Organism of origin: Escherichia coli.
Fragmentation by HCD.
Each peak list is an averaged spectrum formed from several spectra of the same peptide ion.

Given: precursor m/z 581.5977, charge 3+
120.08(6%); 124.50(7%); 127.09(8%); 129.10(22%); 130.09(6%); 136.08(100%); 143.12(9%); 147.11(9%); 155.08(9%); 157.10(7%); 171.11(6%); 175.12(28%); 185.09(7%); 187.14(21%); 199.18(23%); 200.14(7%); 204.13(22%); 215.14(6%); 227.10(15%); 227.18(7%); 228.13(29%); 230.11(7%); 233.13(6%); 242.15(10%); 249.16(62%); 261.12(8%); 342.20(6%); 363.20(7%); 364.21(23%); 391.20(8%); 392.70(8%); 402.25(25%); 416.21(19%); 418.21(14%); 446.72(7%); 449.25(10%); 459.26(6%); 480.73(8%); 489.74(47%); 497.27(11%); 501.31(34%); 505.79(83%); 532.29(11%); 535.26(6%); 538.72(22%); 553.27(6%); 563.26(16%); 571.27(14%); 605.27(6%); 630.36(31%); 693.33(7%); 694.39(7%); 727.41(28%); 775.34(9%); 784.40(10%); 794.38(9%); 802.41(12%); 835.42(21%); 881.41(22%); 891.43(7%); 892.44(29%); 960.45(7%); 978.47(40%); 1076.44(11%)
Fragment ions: 147.11: y1 +K | 204.13: y2 +G | 416.21: y4 +PD | 553.27: y5 +H | 1076.44: y10 | 538.72: y10^2 | 228.13: b3 +GGI | 391.20: b4 +Y | 129.10: y1-H2O | 130.09: y1-NH3 | 535.26: y5-H2O | 693.33: y7-H3PO4 | 794.38: y8-H3PO4 | 881.41: y9-H3PO4 | 978.47: y10-H3PO4 | 489.74: y10-H3PO4^2 | 571.27: y11-H3PO4^2 | 200.14: a3 | 363.20: a4 | 136.08: immonium Y
Hits:
- GGIYLYPSTAS(+79.97)HPDGK	60%
- GGIYLYPST(+79.97)ASHPDGK	30%
Same sequence; the site is what is uncertain.
Protein: Fructose-1,6-bisphosphatase class 1 (fbp, P0A993) | Position in protein: 254-269 | Taxon: Escherichia coli